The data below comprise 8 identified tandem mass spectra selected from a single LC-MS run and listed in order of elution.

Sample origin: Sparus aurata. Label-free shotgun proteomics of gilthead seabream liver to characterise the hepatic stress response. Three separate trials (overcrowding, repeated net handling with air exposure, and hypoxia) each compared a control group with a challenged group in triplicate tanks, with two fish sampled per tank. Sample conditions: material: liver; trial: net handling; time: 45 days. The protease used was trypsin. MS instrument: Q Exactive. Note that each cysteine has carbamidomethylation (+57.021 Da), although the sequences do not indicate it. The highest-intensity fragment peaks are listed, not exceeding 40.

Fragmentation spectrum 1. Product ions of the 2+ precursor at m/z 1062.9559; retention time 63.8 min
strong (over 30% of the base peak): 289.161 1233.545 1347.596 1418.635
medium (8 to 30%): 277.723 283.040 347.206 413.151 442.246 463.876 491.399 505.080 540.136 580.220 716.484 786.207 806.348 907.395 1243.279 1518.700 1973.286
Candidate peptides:
* CDQGFVANPTQTECIDNR | 0.90
Peak annotations:
289.161  y2
806.348  y6
907.395  y7
1233.545  y10
1347.596  y11
1418.635  y12

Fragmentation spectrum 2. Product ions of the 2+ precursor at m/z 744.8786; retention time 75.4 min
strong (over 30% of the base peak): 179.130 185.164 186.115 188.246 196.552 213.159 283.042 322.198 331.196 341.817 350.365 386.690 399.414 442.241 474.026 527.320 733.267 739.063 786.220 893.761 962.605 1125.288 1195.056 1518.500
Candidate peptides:
* LVNEFNNMPVPSK | 0.90
Peak annotations:
185.164  a2
213.159  b2
331.196  y3
527.320  y5

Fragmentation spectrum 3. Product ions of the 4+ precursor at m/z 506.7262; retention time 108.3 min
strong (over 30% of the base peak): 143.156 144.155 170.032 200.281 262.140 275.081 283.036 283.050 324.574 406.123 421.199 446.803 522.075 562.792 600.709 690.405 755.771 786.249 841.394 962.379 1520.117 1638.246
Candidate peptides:
* NCMSEFMGLIHGHYEAK | 0.90
Peak annotations:
275.081  b2
406.123  b3
421.199  y7 2+
562.792  y10 2+
841.394  y7

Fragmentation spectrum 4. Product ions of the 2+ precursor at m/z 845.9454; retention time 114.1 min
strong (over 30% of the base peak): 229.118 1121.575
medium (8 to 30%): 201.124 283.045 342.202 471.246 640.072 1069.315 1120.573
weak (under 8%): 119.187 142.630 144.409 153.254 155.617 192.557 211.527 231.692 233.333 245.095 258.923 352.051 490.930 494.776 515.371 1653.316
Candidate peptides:
* VEIEVPQTCSFIIR | 0.90
Peak annotations:
201.124  a2
229.118  b2
342.202  b3
471.246  b4
1121.575  y9

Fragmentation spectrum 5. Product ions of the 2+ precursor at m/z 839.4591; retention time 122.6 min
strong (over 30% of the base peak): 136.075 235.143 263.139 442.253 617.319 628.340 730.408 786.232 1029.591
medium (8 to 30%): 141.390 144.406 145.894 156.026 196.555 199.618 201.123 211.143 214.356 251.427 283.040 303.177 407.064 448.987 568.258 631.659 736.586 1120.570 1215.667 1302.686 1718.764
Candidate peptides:
* VYLSADSLVLNLQDK | 0.90
Peak annotations:
136.075  imm. Y
201.123  internal LS
235.143  a2
263.139  b2
617.319  y5
730.408  y6
1029.591  y9
1302.686  y12

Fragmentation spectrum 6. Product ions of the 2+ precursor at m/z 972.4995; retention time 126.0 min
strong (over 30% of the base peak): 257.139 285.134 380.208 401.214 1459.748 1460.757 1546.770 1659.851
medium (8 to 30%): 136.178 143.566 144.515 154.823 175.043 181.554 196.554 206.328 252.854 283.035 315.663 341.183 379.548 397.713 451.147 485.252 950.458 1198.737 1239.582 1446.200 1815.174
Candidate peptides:
* HFLSPEVLASYAIDPER | 0.90
Peak annotations:
257.139  a2
285.134  b2
380.208  b3-H2O
401.214  y3
485.252  b4
950.458  y8
1459.748  y13
1460.757  y13 13C
1546.770  y14
1659.851  y15

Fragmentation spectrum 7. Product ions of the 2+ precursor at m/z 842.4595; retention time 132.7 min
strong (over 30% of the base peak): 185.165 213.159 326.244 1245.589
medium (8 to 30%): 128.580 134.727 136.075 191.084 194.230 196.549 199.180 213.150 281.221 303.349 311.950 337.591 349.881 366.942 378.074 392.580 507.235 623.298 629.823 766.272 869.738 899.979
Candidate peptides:
* VLLLPGLNLEDCATR | 0.90
Peak annotations:
185.165  a2
213.159  b2
326.244  b3
507.235  y4
623.298  y11 2+
1245.589  y11

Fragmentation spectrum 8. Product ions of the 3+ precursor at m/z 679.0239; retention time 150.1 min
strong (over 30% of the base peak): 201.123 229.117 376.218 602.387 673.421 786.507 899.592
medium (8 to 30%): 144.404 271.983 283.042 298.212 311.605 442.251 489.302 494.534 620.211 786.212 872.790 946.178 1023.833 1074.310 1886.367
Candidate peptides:
* DLYSAEEAEQLIALISAAK | 0.90
Peak annotations:
201.123  a2
229.117  b2
298.212  internal LIA
376.218  y4
489.302  y5
602.387  y6
673.421  y7
786.507  y8
899.592  y9